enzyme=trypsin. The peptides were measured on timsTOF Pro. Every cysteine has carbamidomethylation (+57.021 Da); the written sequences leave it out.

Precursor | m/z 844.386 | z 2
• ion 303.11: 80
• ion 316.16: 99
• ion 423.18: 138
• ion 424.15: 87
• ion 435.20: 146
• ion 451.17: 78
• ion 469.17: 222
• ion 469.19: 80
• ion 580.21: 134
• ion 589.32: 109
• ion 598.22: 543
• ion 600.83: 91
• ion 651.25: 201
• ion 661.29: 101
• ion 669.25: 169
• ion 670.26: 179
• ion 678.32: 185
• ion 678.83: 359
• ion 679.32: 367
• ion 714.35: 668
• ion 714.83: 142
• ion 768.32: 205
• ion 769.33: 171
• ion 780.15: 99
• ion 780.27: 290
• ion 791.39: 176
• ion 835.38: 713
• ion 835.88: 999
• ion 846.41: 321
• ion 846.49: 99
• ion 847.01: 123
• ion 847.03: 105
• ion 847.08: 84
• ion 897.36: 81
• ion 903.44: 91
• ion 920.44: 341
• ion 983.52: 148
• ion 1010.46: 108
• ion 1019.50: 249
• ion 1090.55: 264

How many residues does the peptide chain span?
Number of residues: 15.

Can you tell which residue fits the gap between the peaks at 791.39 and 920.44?
For a gap of 129.05, the match is glutamate (E), with residue mass 129.04.

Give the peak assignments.
y3 +EMR = 435.20, y6 +TAA = 678.32, y7 +L = 791.39, y8 +E = 920.44, y9 +V = 1019.50, y10 +A = 1090.55, y12^2 +HE = 678.83, y13^2 +A = 714.35, b4 = 469.19, b5 +E = 598.22, b7 +AV = 768.32, b8 +E = 897.36, b9 +L = 1010.46, y6-NH3 = 661.29, y8-NH3 = 903.44, b4-H2O = 451.17, b5-H2O = 580.21, b6-H2O = 651.25, parent-H2O^2 = 835.38, parent-NH3^2 = 835.88, y12^2 iso1 = 679.32

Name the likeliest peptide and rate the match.
EMAHEAVELTAAEMR - confident

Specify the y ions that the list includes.
y3, y6, y7, y8, y9, y10, y12 and y13.

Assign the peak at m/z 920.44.
The peak at m/z 920.44 is assigned to y8, which represents the last 8 residues (ELTAAEMR), charge 1+.

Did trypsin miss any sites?
Count: 0.